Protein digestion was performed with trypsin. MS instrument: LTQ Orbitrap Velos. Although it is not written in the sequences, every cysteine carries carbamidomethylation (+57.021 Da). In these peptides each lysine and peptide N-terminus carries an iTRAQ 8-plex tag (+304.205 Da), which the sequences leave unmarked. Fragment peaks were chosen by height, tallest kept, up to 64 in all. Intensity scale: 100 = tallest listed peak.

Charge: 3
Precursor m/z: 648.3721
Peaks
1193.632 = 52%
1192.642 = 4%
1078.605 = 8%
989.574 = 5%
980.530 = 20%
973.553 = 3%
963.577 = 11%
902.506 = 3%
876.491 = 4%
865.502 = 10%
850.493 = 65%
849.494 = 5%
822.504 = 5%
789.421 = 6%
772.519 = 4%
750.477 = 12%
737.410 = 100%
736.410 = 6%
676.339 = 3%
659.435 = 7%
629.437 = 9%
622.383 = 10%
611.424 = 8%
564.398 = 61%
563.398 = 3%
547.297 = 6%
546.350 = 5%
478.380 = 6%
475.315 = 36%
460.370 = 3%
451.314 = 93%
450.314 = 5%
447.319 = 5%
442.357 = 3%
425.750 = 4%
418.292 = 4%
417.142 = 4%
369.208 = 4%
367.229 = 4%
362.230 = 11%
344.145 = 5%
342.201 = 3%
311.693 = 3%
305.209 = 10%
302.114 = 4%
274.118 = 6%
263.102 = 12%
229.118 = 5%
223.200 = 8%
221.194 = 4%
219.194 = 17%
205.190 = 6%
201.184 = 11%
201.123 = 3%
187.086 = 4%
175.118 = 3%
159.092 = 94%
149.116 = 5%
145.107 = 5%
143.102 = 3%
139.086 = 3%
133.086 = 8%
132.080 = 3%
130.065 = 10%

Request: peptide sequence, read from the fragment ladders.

The 3+ precursor ion, m/z 648.3721, has neutral mass 1942.094 Da.

Take water plus a proton (19.018) as the start and read the y series from the C-terminus:
y1 451.314: +432.296 = K(+304.21)
y2 564.398: +113.084 = L/I
y3 750.477: +186.079 = W
y4 865.502: +115.025 = D
y5 980.530: +115.028 = D
How far from the last y ion to MH+? 962.57 = a gap (residues unknown)

Here is the b series, read from the N-terminus and starting from a proton (1.007):
b1 362.230: +361.223 = G with the terminal +304.21
b2 475.315: +113.085 = L/I
b3 622.383: +147.068 = F
b4 737.410: +115.027 = D
b5 850.493: +113.083 = L/I
b6 963.577: +113.084 = L/I
b7 1078.605: +115.028 = D
b8 1193.632: +115.027 = D
(MH+ - H2O) less the final b ion: 731.46 = a gap (residues unknown)

Record: peptide GIFDLIDDWLK, matched; mass 1942.103 Da, calculated. Telling L from I takes more than these masses.

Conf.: 99%
Peak annotations: 451.314 is y1 | 564.398 is y2 | 750.477 is y3 | 865.502 is y4 | 980.530 is y5 | 362.230 is b1 | 475.315 is b2 | 622.383 is b3 | 737.410 is b4 | 850.493 is b5 | 963.577 is b6 | 1078.605 is b7 | 1193.632 is b8 | 367.229 is y3-NH3^2 | 447.319 is a2 | 201.123 is internal DL-CO | 229.118 is internal DL | 263.102 is internal FD | 274.118 is internal DW-CO | 302.114 is internal DW | 342.201 is internal DLI | 344.145 is internal IDD | 159.092 is imm(W) | 305.209 is intact tag